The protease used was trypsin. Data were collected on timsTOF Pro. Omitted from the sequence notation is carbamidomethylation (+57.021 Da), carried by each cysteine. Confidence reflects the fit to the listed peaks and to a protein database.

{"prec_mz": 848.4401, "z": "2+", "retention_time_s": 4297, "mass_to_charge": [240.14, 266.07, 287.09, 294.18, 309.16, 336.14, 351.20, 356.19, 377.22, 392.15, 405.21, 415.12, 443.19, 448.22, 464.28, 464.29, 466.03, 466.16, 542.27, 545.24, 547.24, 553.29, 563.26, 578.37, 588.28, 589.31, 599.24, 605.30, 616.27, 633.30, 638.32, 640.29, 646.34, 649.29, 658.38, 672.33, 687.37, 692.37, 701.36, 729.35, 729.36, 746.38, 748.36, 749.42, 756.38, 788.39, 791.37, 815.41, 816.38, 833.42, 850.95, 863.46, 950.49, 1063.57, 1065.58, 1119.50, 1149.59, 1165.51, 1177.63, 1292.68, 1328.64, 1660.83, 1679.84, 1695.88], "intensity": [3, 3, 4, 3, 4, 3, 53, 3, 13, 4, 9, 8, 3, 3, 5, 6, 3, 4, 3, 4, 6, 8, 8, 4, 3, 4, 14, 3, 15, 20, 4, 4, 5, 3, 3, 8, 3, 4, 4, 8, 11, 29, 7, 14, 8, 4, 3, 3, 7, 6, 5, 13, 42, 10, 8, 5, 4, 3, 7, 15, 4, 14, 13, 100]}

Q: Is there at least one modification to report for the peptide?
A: None.

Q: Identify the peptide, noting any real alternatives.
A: ALGYNNLSNGDLIGFK
Estimated confidence: 99%

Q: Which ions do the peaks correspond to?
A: y2+ = 294.18, y3+ = 351.20, b4+ = 405.21, LGYN internal = 448.22, y4+ = 464.28, y11++ = 589.31, a6+ = 605.30, b6-NH3+ = 616.27, b6+ = 633.30, y12++ = 646.34, b7-NH3+ = 729.36, b7+ = 746.38, y7+ = 749.42, y14++ = 756.38, b8-H2O+ = 815.41, b8-NH3+ = 816.38, b8+ = 833.42, y8+ = 863.46, y9+ = 950.49, y10+ = 1063.57, b11+ = 1119.50, y11+ = 1177.63, b13-NH3+ = 1328.64

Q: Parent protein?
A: Peptidase M56, BlaR1 (Fjoh_3210, A5FEY9), residues 565 to 580.

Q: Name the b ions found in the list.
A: b4, b6, b7, b8 and b11.

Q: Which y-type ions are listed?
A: y2, y3, y4, y7, y8, y9, y10, y11, y12 and y14.

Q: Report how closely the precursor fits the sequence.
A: m/z calculated: 848.4387. Resulting error: +1.7 ppm.